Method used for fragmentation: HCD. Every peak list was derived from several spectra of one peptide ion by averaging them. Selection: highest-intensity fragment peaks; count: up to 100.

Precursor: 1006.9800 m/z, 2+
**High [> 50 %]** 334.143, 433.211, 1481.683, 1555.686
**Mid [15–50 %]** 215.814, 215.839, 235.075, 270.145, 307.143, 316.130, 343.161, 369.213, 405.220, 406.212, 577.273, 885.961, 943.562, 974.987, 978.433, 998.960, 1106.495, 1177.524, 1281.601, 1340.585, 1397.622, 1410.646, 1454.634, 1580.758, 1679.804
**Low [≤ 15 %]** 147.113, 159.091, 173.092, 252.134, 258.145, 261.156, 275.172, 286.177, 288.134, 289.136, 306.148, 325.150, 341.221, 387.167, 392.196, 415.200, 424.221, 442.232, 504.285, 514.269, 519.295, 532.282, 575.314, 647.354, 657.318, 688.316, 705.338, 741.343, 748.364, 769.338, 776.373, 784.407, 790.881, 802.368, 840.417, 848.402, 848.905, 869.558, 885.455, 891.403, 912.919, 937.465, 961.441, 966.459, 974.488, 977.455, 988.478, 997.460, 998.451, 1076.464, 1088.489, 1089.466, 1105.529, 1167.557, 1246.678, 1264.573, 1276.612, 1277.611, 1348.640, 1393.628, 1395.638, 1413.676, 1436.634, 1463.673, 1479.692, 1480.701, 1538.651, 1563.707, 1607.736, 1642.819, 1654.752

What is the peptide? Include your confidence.
M[+15.9949]SVVVAENTEH[+15.9949]HQLVC[+57.0215]K
Estimated probability: 90%
Alternative assignments: M[+15.9949]SVVVAENTEHH[+15.9949]QLVC[+57.0215]K (5%)

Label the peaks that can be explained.
147.11 = y1 | 235.08 = b2 | 270.15 = b3-CH4SO | 286.18 = internal-SVV | 289.14 = y2-H2O | 306.15 = a3 | 307.14 = y2 | 316.13 = b3-H2O | 334.14 = b3 | 341.22 = internal-QLV | 369.21 = b4-CH4SO | 405.22 = a4 | 406.21 = y3 | 415.20 = b4-H2O | 433.21 = b4 | 504.29 = a5 | 514.27 = b5-H2O | 519.30 = y4 | 532.28 = b5 | 647.35 = y5 | 741.34 = y12 2+ | 784.41 = y6 | 790.88 = y13 2+ | 840.42 = y14 2+ | 937.47 = y7 | 974.99 = p-CH4SO 2+ | 1167.56 = y9 | 1264.57 = y10-NH3 | 1281.60 = y10 | 1393.63 = y11-NH3 | 1410.65 = y11 | 1463.67 = y12-H2O | 1481.68 = y12 | 1563.71 = y13-NH3 | 1580.76 = y13 | 1607.74 = b14 | 1642.82 = b15-CH4SO | 1679.80 = y14

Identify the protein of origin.
Magnesium-transporting ATPase, P-type 1 (mgtA, P0ABB8), residues 452 to 468.

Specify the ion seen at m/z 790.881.
That's y13 2+ at m/z 790.881, in other words the last 13 residues (VAENTEHHQLVCK), charge 2+.

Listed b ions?
b2, b3, b4, b5 and b14.